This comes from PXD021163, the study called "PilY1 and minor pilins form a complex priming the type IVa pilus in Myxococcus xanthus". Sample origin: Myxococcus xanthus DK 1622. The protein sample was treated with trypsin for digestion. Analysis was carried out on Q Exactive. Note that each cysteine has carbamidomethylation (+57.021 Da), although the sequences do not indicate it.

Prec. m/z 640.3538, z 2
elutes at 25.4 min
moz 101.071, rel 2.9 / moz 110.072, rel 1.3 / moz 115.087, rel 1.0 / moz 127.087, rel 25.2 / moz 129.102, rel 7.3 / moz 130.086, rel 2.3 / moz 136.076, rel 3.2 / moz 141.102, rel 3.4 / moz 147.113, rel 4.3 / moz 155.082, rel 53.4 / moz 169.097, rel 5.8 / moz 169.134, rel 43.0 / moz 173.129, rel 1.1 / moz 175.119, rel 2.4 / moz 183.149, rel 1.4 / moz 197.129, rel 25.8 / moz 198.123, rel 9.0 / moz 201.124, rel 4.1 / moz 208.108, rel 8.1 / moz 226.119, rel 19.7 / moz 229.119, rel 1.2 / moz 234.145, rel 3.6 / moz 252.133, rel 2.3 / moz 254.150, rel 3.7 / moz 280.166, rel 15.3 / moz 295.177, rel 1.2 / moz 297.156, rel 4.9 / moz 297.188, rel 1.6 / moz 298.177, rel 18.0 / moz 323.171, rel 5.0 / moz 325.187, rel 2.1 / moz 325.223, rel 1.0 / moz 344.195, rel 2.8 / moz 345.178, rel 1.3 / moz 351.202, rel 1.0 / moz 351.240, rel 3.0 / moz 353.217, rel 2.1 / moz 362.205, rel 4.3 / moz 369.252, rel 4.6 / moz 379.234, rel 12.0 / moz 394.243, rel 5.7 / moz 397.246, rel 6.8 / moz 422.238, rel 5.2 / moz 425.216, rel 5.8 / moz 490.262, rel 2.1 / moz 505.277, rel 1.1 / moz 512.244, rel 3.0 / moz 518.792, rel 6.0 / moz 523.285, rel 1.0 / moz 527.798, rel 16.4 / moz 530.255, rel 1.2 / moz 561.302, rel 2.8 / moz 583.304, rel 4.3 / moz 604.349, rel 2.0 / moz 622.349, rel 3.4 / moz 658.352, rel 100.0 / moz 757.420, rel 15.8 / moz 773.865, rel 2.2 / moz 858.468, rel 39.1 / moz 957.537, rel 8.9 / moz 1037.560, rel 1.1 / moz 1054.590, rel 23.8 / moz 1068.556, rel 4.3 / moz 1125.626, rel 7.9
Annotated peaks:
147.113,y1 +K
234.145,y2 +S
362.205,y3 +Q
490.262,y4 +Q
561.302,y5 +A
658.352,y6 +P
757.420,y7 +V
858.468,y8 +T
957.537,y9 +V
1054.590,y10 +P
527.798,y10++
1125.626,y11 +A
155.082,b2 +GP
226.119,b3 +A
323.171,b4 +P
422.238,b5 +V
523.285,b6 +T
622.349,b7 +V
129.102,y1-H2O
130.086,y1-NH3
344.195,y3-H2O
345.178,y3-NH3
1037.560,y10-NH3
518.792,y10-H2O++
208.108,b3-H2O
505.277,b6-H2O
604.349,b7-H2O
127.087,a2
198.123,a3
295.177,a4
394.243,a5
141.102,internal PA-CO
169.097,internal PA
169.134,internal PV-CO
173.129,internal VT-CO
197.129,internal PV
201.124,internal VT
280.166,internal PVT-H2O
297.156,internal PAQ
298.177,internal PVT
397.246,internal PVTV
425.216,internal PAQQ
512.244,internal PAQQS
101.071,imm(Q)
ID: GPAPVTVPAQQSK (confidence 99%)
Theoretical neutral mass: 1278.6932 Da
Share of listed intensity explained: 90%
Bonds covered: 11 of 12
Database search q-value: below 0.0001
Species: Myxococcus xanthus
Observed mass: 1278.693 Da